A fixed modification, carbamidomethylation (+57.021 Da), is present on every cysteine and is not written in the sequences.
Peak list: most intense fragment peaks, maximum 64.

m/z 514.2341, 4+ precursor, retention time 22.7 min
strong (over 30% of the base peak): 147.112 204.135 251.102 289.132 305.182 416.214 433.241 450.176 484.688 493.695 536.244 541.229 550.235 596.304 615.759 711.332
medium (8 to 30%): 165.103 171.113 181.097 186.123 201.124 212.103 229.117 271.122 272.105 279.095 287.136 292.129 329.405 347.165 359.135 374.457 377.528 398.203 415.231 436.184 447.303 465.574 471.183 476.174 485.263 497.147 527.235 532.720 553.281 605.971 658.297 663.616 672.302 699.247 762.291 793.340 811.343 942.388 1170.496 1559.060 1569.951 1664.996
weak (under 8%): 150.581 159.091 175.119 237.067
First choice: KCPTCDHSLMLDYQTGK
Estimated probability: 0.99
Mods: only the fixed ones
Theoretical neutral mass: 2052.9067 Da
Bond coverage: 12 of 16
Measured neutral mass: 2052.907 Da
Order not fixed by the main ion series: K1-C2, P3-D6
Annotated peaks:
147.112	y1
186.123	y2-H2O
201.124	internal SL
204.135	y2
229.117	internal LD
271.122	b2-H2O
272.105	b2-NH3
287.136	internal QTG
289.132	b2
292.129	internal YQ
305.182	y3
347.165	y6-H2O^2
359.135	internal CPT
415.231	y4-H2O
416.214	y4-NH3
433.241	y4
450.176	b7^2
484.688	b8-H2O^2
493.695	b8^2
541.229	b13^3
550.235	b9^2
596.304	y5
615.759	b10^2
672.302	b11^2
711.332	y6
762.291	b6
811.343	b13^2

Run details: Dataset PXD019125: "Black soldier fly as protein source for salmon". Organism of origin: Salmo salar. The sample: material: skin mucus; time: 7 weeks of feeding. Cleavage enzyme: trypsin. Instrument and fragmentation method: Q Exactive, HCD.